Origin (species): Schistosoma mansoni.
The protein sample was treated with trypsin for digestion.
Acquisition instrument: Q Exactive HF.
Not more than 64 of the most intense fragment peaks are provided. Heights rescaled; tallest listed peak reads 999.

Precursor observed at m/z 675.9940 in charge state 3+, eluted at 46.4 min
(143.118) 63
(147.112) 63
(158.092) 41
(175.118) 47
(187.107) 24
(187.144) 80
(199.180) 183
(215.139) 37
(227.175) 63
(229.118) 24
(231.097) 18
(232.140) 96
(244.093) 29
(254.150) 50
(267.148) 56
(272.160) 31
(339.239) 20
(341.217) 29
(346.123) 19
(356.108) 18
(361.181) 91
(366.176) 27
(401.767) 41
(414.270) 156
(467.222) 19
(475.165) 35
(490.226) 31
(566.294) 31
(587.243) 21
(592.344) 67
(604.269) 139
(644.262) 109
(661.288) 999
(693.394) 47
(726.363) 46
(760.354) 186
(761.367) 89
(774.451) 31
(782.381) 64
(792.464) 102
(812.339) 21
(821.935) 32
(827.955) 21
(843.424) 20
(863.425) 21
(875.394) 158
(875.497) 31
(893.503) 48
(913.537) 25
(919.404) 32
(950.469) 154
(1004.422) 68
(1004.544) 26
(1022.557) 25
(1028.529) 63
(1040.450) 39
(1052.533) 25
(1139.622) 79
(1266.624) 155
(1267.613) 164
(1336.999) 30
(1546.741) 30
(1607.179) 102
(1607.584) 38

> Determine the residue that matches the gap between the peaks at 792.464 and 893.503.
For a gap of 101.039, the match is threonine (T), with residue mass 101.048.

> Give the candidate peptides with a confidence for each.
LLLDHTVTEEDVGNEEGR
ID confidence: 99%

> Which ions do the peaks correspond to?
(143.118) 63 ?
(147.112) 63 ?
(158.092) 41 y1-NH3
(175.118) 47 y1
(187.107) 24 ?
(187.144) 80 ?
(199.180) 183 a2
(215.139) 37 ?
(227.175) 63 b2
(229.118) 24 internal-LD
(231.097) 18 internal-TE
(232.140) 96 y2
(244.093) 29 internal-NE
(254.150) 50 ?
(267.148) 56 ?
(272.160) 31 ?
(339.239) 20 ?
(341.217) 29 ?
(346.123) 19 ?
(356.108) 18 ?
(361.181) 91 y3
(366.176) 27 internal-LDH
(401.767) 41 ?
(414.270) 156 ?
(467.222) 19 internal-LDHT
(475.165) 35 internal-TEED
(490.226) 31 y4
(566.294) 31 ?
(587.243) 21 y5-NH3
(592.344) 67 b5
(604.269) 139 y5
(644.262) 109 y6-NH3
(661.288) 999 y6
(693.394) 47 b6
(726.363) 46 ?
(760.354) 186 y7
(761.367) 89 ?
(774.451) 31 b7-H2O
(782.381) 64 ?
(792.464) 102 b7
(812.339) 21 ?
(821.935) 32 ?
(827.955) 21 ?
(843.424) 20 ?
(863.425) 21 ?
(875.394) 158 y8
(875.497) 31 b8-H2O
(893.503) 48 b8
(913.537) 25 ?
(919.404) 32 ?
(950.469) 154 ?
(1004.422) 68 y9
(1004.544) 26 b9-H2O
(1022.557) 25 b9
(1028.529) 63 ?
(1040.450) 39 ?
(1052.533) 25 ?
(1139.622) 79 ?
(1266.624) 155 b11
(1267.613) 164 ?
(1336.999) 30 ?
(1546.741) 30 ?
(1607.179) 102 ?
(1607.584) 38 ?

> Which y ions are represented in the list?
y1, y2, y3, y4, y5, y6, y7, y8 and y9.